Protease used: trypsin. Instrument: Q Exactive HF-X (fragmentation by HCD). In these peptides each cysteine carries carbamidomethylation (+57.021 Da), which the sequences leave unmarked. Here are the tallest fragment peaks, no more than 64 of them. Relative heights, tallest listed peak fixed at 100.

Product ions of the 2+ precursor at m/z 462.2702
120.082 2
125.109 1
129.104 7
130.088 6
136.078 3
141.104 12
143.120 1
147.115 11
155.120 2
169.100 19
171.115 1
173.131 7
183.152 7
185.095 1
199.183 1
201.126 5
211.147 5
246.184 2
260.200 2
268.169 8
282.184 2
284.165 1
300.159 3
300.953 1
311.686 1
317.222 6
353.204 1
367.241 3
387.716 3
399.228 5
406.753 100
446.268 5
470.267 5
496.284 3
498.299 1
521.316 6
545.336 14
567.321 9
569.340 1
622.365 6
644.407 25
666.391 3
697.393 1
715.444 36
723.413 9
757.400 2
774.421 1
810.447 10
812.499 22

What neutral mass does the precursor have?
922.526 Da, obtained as 2 × (m/z − 1.00728).

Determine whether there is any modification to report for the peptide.
No modification to report.

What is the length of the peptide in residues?
9 residues.

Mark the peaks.
147.115: y1+, 260.200: y2+, 521.316: y5+, 622.365: y6+, 311.686: y6++, 723.413: y7+, 810.447: y8+, 201.126: b2+, 129.104: y1-H2O+, 130.088: y1-NH3+, 353.204: y7-H2O++, 284.165: b3-H2O+, 173.131: a2+, 120.082: F immonium

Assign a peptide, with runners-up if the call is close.
- LSTTGGFLK (99%)